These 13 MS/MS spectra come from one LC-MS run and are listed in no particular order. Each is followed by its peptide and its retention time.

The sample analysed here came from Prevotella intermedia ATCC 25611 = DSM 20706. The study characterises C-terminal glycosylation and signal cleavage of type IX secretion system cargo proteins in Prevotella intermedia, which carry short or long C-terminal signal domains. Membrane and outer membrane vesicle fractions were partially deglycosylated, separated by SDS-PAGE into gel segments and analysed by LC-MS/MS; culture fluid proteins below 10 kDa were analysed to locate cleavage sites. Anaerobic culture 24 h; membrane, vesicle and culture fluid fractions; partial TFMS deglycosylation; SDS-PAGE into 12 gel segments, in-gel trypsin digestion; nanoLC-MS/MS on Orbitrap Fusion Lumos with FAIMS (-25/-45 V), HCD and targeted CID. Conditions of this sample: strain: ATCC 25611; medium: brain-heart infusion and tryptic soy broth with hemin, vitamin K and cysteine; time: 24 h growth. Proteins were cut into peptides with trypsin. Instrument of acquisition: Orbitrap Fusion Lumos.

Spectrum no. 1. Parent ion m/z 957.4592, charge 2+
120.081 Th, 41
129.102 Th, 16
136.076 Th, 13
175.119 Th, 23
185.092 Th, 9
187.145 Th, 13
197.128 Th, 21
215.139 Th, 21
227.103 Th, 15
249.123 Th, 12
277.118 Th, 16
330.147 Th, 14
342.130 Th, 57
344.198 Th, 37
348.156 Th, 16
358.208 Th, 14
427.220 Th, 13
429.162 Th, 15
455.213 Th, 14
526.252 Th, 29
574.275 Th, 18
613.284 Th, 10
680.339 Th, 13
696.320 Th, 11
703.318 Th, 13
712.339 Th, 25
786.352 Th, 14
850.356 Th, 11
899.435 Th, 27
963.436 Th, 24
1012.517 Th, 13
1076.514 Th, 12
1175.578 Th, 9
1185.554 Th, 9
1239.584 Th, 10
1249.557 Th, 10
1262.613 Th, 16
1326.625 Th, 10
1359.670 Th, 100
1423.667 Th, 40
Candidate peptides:
#1 LTFEPSYILM[+15.9949]EHFDR: very high
Assignments:
* 120.081 = immonium F
* 136.076 = immonium Y
* 175.119 = y1
* 185.092 = PS internal
* 187.145 = a2
* 197.128 = b2-H2O
* 215.139 = b2
* 227.103 = EP internal
* 249.123 = TF internal
* 277.118 = FE internal
* 330.147 = PSY-H2O internal
* 344.198 = b3-H2O
* 348.156 = PSY internal
* 574.275 = y4
* 680.339 = y11-CH4SO(2+)
* 703.318 = y5
* 712.339 = y11(2+)
* 786.352 = y6-CH4SO
* 850.356 = y6
* 899.435 = y7-CH4SO
* 963.436 = y7
* 1012.517 = y8-CH4SO
* 1076.514 = y8
* 1175.578 = y9-CH4SO
* 1239.584 = y9
* 1262.613 = y10-CH4SO
* 1326.625 = y10
* 1359.670 = y11-CH4SO
* 1423.667 = y11
RT (min): 45.7

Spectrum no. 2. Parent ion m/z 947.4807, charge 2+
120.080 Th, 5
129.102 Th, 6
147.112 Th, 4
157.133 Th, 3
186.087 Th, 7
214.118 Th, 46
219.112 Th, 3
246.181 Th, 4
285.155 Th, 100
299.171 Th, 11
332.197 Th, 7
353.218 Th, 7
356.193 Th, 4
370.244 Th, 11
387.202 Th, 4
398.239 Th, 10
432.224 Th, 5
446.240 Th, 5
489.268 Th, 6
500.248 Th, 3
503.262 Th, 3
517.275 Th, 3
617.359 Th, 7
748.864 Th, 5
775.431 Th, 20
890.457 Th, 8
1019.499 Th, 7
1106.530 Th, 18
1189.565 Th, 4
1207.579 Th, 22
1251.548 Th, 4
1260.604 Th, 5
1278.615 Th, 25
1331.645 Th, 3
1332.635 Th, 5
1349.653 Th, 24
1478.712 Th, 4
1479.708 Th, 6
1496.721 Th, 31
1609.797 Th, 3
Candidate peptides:
#1 VNAIFAATSEDGTKNEVK: very high
Assignments:
* 120.080 = immonium F
* 129.102 = y1-H2O
* 147.112 = y1
* 186.087 = NA internal
* 214.118 = b2
* 219.112 = FA internal
* 246.181 = y2
* 285.155 = b3
* 299.171 = NAI internal
* 332.197 = AIF internal
* 370.244 = a4
* 398.239 = b4
* 446.240 = NAIF internal
* 489.268 = y4
* 617.359 = y5
* 748.864 = y14(2+)
* 775.431 = y7
* 890.457 = y8
* 1019.499 = y9
* 1106.530 = y10
* 1189.565 = y11-H2O
* 1207.579 = y11
* 1260.604 = y12-H2O
* 1278.615 = y12
* 1331.645 = y13-H2O
* 1332.635 = y13-NH3
* 1349.653 = y13
* 1478.712 = y14-H2O
* 1479.708 = y14-NH3
* 1496.721 = y14
* 1609.797 = y15
RT (min): 29.9

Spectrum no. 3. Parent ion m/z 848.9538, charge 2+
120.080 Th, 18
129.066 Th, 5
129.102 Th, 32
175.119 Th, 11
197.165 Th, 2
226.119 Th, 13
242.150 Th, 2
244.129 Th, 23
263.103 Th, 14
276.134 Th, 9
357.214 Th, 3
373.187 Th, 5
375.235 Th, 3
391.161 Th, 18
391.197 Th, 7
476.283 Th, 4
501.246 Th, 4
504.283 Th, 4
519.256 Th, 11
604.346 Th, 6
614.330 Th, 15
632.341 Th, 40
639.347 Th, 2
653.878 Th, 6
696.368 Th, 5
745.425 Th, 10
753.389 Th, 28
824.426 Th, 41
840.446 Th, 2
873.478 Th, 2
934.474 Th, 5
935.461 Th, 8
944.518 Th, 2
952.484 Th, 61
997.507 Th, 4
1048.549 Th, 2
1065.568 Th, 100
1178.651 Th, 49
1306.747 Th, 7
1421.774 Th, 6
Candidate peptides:
#1 GAFDKIIQAGGYTSIR: very high
Assignments:
* 120.080 = immonium F
* 129.066 = b2
* 175.119 = y1
* 242.150 = IQ internal
* 244.129 = DK internal
* 263.103 = FD internal
* 276.134 = b3
* 357.214 = DKI internal
* 375.235 = y3
* 391.161 = b4
* 391.197 = FDK internal
* 476.283 = y4
* 501.246 = b5-H2O
* 504.283 = FDKI internal
* 519.256 = b5
* 604.346 = a6
* 614.330 = b6-H2O
* 632.341 = b6
* 639.347 = y5
* 653.878 = y12(2+)
* 696.368 = y6
* 745.425 = b7
* 753.389 = y7
* 824.426 = y8
* 840.446 = p-NH3(2+)
* 873.478 = b8
* 934.474 = y9-H2O
* 935.461 = y9-NH3
* 944.518 = b9
* 952.484 = y9
* 1048.549 = y10-NH3
* 1065.568 = y10
* 1178.651 = y11
* 1306.747 = y12
* 1421.774 = y13
RT (min): 41.3

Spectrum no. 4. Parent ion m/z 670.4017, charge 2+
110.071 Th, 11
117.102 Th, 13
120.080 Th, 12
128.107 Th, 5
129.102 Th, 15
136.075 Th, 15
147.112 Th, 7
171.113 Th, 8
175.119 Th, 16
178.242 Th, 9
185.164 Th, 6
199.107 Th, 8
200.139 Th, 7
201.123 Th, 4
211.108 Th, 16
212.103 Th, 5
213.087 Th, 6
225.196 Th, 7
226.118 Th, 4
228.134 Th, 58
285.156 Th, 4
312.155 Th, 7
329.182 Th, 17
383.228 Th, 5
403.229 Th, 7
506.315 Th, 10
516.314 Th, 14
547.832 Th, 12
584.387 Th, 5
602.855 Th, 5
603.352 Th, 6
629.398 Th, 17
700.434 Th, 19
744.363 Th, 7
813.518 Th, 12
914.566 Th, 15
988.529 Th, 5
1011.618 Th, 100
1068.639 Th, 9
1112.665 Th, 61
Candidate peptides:
#1 VQTPTLALIVER: very high
Assignments:
* 171.113 = TP-CO internal
* 175.119 = y1
* 199.107 = TP internal
* 200.139 = a2
* 211.108 = b2-NH3
* 228.134 = b2
* 312.155 = b3-NH3
* 329.182 = b3
* 383.228 = PTLA internal
* 403.229 = y3
* 506.315 = y9(2+)
* 516.314 = y4
* 547.832 = y10-H2O(2+)
* 629.398 = y5
* 700.434 = y6
* 813.518 = y7
* 914.566 = y8
* 1011.618 = y9
* 1112.665 = y10
RT (min): 44.8

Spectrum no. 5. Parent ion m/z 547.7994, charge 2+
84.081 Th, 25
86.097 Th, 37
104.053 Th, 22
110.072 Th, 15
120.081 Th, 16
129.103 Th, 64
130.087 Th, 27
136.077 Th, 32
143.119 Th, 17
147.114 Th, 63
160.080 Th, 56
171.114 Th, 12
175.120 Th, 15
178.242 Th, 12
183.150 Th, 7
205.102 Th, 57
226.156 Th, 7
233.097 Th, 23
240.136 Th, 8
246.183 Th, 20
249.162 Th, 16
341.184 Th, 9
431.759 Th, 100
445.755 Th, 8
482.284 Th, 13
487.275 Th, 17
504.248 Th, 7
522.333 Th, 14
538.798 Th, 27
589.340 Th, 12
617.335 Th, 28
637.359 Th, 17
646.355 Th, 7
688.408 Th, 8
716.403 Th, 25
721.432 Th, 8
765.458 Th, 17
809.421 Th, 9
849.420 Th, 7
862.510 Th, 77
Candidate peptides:
#1 MTPKDYIVK: very high
Assignments:
* 84.081 = immonium K-NH3
* 86.097 = immonium L/I
* 104.053 = immonium M
* 129.103 = y1-H2O
* 130.087 = y1-NH3
* 136.077 = immonium Y
* 147.114 = y1
* 205.102 = a2
* 226.156 = PK internal
* 233.097 = b2
* 246.183 = y2
* 341.184 = PKD internal
* 431.759 = y7(2+)
* 482.284 = y8(2+)
* 504.248 = PKDY internal
* 522.333 = y4
* 538.798 = p-H2O(2+)
* 617.335 = PKDYI internal
* 637.359 = y5
* 716.403 = PKDYIV internal
* 765.458 = y6
* 849.420 = b7
* 862.510 = y7
RT (min): 26.5

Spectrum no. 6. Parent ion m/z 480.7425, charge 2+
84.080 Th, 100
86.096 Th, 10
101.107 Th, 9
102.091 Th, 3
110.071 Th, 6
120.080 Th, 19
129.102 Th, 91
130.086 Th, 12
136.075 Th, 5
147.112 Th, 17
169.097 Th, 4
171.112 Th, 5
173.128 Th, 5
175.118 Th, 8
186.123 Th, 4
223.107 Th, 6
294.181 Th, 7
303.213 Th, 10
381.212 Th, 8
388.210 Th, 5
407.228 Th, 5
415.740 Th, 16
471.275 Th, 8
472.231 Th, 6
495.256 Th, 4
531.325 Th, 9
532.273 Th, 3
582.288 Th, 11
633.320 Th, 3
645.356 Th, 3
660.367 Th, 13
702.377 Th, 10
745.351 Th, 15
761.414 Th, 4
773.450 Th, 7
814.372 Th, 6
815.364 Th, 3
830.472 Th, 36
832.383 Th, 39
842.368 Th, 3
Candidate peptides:
#1 KSYSNSFK: very high
Assignments:
* 84.080 = immonium K-NH3
* 101.107 = a1
* 120.080 = immonium F
* 129.102 = y1-H2O
* 130.086 = y1-NH3
* 136.075 = immonium Y
* 147.112 = y1
* 294.181 = y2
* 381.212 = y3
* 472.231 = p-NH3(2+)
* 495.256 = y4
* 582.288 = y5
* 745.351 = y6
* 814.372 = b7
* 832.383 = y7
Another precursor seems to contribute: KGIEIDRK, charge 2, m/z 479.79; its peaks: b2 186.123, y2 303.213, y4 531.325, y5 660.367, y6 773.450, y7 830.472
RT (min): 18.1

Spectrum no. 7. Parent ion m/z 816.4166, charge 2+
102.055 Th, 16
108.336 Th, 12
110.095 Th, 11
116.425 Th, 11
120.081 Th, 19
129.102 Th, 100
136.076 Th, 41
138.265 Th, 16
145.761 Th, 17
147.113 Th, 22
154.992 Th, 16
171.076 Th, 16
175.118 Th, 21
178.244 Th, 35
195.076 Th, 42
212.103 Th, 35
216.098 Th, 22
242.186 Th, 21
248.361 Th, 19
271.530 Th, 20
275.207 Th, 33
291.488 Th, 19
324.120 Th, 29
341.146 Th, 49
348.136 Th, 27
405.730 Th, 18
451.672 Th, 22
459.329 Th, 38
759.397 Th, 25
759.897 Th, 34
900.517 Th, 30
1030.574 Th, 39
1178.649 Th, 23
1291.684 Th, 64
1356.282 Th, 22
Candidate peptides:
#1 NPENFDEVVEALKK: very high
Assignments:
* 102.055 = immonium E
* 120.081 = immonium F
* 129.102 = y1-H2O
* 147.113 = y1
* 195.076 = b2-NH3
* 212.103 = b2
* 242.186 = LK internal
* 275.207 = y2
* 324.120 = b3-NH3
* 341.146 = b3
* 459.329 = y4
* 759.397 = y13(2+)
* 759.897 = y13(2+) M+1
* 1030.574 = y9
* 1291.684 = y11
RT (min): 40.2

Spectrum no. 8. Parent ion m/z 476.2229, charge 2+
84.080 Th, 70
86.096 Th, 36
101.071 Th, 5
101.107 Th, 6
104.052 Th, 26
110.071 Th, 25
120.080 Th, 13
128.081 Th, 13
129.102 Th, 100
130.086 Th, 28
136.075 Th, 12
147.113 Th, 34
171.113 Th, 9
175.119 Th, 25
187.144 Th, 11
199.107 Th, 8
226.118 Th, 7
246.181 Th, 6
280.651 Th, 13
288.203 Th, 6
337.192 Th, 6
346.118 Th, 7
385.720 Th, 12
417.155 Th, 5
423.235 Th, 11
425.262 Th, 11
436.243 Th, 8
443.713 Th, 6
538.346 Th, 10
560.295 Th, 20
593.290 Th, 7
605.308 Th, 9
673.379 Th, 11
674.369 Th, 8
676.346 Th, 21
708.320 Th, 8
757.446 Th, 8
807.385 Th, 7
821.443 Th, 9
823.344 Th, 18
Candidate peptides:
#1 GSMAC[+57.0215]NALK: very high
Assignments:
* 84.080 = immonium K-NH3
* 86.096 = immonium L/I
* 101.107 = immonium K
* 104.052 = immonium M
* 129.102 = y1-H2O
* 130.086 = y1-NH3
* 147.113 = y1
* 346.118 = AC[+57.0215]N internal
* 417.155 = AC[+57.0215]NA internal
* 605.308 = y5
* 676.346 = y6
* 807.385 = y7
RT (min): 22.9

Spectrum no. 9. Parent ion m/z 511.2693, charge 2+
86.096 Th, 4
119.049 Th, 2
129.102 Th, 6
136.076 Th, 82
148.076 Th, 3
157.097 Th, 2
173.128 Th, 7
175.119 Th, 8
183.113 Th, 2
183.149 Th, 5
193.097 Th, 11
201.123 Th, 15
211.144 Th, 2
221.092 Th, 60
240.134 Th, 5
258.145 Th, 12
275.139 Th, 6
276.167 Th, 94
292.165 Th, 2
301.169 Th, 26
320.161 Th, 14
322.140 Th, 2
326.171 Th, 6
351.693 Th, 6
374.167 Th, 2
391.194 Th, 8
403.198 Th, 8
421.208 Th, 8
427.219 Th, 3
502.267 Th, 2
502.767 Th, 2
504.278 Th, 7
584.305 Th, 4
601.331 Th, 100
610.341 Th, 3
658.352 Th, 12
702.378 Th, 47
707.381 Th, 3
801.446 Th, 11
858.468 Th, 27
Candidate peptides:
#1 YGVTPIDTR: very high
Assignments:
* 86.096 = immonium L/I
* 129.102 = GV-CO internal
* 136.076 = immonium Y
* 157.097 = GV internal
* 173.128 = VT-CO internal
* 175.119 = y1
* 183.113 = VT-H2O internal
* 183.149 = PI-CO internal
* 193.097 = a2
* 201.123 = VT internal
* 211.144 = PI internal
* 221.092 = b2
* 240.134 = GVT-H2O internal
* 258.145 = GVT internal
* 276.167 = y2
* 292.165 = a3
* 301.169 = y5(2+)
* 320.161 = b3
* 326.171 = PID internal
* 351.693 = y6(2+)
* 374.167 = y3-NH3
* 391.194 = y3
* 403.198 = b4-H2O
* 421.208 = b4
* 427.219 = TPID internal
* 502.267 = p-H2O(2+)
* 502.767 = p-H2O(2+) M+1
* 504.278 = y4
* 584.305 = y5-NH3
* 601.331 = y5
* 702.378 = y6
* 801.446 = y7
* 858.468 = y8
RT (min): 29.0

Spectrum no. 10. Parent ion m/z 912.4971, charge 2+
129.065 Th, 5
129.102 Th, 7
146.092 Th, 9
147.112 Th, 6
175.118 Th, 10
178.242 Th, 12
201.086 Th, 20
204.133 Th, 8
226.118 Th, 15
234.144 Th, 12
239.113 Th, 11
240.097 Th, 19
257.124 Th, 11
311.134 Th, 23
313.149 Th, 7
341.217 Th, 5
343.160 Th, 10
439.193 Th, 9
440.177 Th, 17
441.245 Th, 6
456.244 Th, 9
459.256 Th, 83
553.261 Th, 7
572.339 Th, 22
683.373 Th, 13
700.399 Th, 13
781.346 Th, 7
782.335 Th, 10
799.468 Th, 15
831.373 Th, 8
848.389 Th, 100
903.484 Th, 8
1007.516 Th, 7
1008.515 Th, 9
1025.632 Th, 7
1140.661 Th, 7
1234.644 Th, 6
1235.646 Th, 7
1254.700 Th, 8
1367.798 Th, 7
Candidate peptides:
#1 QQAEINDLLVQLPQSK: very high
Assignments:
* 129.102 = y1-H2O
* 147.112 = y1
* 201.086 = AE internal
* 226.118 = PQ internal
* 234.144 = y2
* 239.113 = b2-H2O
* 240.097 = b2-NH3
* 257.124 = b2
* 311.134 = b3-NH3
* 313.149 = PQS internal
* 341.217 = LVQ internal
* 343.160 = IND internal
* 439.193 = b4-H2O
* 440.177 = b4-NH3
* 441.245 = y4-H2O
* 456.244 = INDL internal
* 459.256 = y4
* 553.261 = b5-NH3
* 572.339 = y5
* 683.373 = y6-NH3
* 700.399 = y6
* 781.346 = b7-H2O
* 782.335 = b7-NH3
* 799.468 = y7
* 903.484 = p-H2O(2+)
* 1007.516 = b9-H2O
* 1025.632 = y9
* 1140.661 = y10
* 1234.644 = b11-H2O
* 1235.646 = b11-H2O M+1
* 1254.700 = y11
* 1367.798 = y12
RT (min): 45.6

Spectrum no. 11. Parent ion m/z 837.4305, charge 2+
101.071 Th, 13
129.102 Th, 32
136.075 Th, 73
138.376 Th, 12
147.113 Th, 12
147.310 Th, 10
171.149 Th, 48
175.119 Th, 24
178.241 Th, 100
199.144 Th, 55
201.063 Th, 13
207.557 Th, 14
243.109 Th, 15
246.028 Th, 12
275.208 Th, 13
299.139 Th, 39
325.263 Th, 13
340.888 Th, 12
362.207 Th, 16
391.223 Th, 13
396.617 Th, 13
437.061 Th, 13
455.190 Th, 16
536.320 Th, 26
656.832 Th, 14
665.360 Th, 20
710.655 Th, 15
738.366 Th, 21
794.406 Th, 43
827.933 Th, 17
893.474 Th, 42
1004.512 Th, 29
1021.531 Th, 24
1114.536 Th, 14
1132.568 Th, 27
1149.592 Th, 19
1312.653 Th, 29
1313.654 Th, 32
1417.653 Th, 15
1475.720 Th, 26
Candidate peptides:
#1 VVYYQQVEEFNKK: very high
Assignments:
* 101.071 = immonium Q
* 129.102 = y1-H2O
* 136.075 = immonium Y
* 147.113 = y1
* 171.149 = a2
* 199.144 = b2
* 275.208 = y2
* 362.207 = b3
* 455.190 = YYQ internal
* 536.320 = y4
* 656.832 = y10(2+)
* 665.360 = y5
* 738.366 = y11(2+)
* 794.406 = y6
* 893.474 = y7
* 1004.512 = y8-NH3
* 1021.531 = y8
* 1132.568 = y9-NH3
* 1149.592 = y9
* 1312.653 = y10
* 1313.654 = y10 M+1
* 1475.720 = y11
RT (min): 30.7

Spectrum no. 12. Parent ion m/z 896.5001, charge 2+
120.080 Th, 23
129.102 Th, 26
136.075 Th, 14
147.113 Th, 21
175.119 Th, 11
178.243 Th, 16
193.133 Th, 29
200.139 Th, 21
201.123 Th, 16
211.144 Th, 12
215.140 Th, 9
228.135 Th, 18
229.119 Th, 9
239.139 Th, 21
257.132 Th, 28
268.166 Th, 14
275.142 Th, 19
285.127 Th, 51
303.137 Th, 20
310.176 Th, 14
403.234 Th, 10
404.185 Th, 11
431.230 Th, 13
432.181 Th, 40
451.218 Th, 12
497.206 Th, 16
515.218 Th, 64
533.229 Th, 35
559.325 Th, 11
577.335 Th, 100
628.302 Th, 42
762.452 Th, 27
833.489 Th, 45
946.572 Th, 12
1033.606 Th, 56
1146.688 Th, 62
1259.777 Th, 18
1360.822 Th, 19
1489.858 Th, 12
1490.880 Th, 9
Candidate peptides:
#1 [+42.0106]-M[+15.9949]LETILSIAGKPGLYK: very high
Assignments:
* 129.102 = y1-H2O
* 136.075 = immonium Y
* 147.113 = y1
* 201.123 = LS internal
* 215.140 = TI internal
* 239.139 = b2-CH4SO
* 268.166 = PGL internal
* 275.142 = a2
* 285.127 = b2-H2O
* 303.137 = b2
* 310.176 = y2
* 404.185 = a3
* 431.230 = PGLY internal
* 432.181 = b3
* 515.218 = b4-H2O
* 533.229 = b4
* 577.335 = y5
* 628.302 = b5-H2O
* 762.452 = y7
* 833.489 = y8
* 946.572 = y9
* 1033.606 = y10
* 1146.688 = y11
* 1259.777 = y12
* 1360.822 = y13
* 1489.858 = y14
RT (min): 51.3

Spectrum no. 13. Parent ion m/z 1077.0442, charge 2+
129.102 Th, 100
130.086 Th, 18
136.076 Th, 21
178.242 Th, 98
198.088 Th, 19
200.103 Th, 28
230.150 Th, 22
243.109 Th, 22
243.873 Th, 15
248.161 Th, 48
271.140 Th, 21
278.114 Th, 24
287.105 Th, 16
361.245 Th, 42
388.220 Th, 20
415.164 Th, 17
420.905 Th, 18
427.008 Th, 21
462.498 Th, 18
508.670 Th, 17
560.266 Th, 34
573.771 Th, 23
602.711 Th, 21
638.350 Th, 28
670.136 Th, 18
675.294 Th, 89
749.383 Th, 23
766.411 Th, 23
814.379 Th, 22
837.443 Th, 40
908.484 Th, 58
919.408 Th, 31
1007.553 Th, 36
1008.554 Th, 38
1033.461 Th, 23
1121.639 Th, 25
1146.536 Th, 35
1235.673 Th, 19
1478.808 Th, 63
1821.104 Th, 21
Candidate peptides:
#1 GTGTKDDPFNIVAAQNYITK: very high
Assignments:
* 129.102 = y1-H2O
* 130.086 = y1-NH3
* 136.076 = immonium Y
* 198.088 = b3-H2O
* 200.103 = AQ internal
* 230.150 = y2-H2O
* 243.109 = QN internal
* 248.161 = y2
* 271.140 = AAQ internal
* 278.114 = NY internal
* 361.245 = y3
* 388.220 = TGTK internal
* 560.266 = b6
* 573.771 = b11(2+)
* 638.350 = y5
* 675.294 = b7
* 749.383 = y6-NH3
* 766.411 = y6
* 837.443 = y7
* 908.484 = y8
* 919.408 = b9
* 1007.553 = y9
* 1008.554 = y9 M+1
* 1033.461 = b10
* 1146.536 = b11
* 1478.808 = y13
RT (min): 42.1